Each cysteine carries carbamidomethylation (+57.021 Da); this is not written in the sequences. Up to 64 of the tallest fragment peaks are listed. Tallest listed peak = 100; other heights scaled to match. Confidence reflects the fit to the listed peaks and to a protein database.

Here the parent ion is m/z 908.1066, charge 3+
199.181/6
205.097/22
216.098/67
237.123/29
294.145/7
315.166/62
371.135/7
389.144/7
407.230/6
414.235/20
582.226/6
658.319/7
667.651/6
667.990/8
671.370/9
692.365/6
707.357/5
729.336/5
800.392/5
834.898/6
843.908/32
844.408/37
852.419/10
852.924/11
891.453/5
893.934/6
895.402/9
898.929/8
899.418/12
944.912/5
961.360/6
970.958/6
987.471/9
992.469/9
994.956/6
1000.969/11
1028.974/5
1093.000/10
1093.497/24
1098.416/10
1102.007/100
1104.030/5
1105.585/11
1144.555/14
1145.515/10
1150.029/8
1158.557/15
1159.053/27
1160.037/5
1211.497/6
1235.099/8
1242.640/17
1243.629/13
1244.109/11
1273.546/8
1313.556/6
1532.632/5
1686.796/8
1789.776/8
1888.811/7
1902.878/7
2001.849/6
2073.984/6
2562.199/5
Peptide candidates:
  SQVVKEGYTIHGNTGDQWSDLLGFA, probability 0.99
Mods: none; Precursor mass error: -2.0 ppm; Share of listed intensity explained: 70%; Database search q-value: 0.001; Observed mass: 2721.298 Da
Peak identities: 237.123 (y2), 294.145 (y3), 407.230 (y4), 216.098 (b2), 315.166 (b3), 414.235 (b4), 671.370 (b6), 891.453 (b8), 1105.585 (b10), 1242.640 (b11), 707.357 (b13^2), 1686.796 (b16), 843.908 (b16^2), 1000.969 (b18^2), 1102.007 (b20^2), 1158.557 (b21^2), 834.898 (b16-H2O^2), 898.929 (b17-H2O^2), 899.418 (b17-NH3^2), 992.469 (b18-NH3^2), 1093.000 (b20-H2O^2), 1093.497 (b20-NH3^2), 1150.029 (b21-NH3^2), 1235.099 (b23-NH3^2), 205.097 (int(GF)), 371.135 (int(WSD-H2O)), 389.144 (int(WSD)), 844.408 (b16^2 iso1), 1159.053 (b21^2 iso1)

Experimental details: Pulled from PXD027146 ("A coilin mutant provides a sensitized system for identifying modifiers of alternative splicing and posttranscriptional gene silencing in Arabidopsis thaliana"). Organism(s): Arabidopsis thaliana. Experimental condition: strain: Col-0; material: seedlings; time: 2 weeks old. Proteolysis was carried out with trypsin. Spectra were recorded on Q Exactive using HCD fragmentation.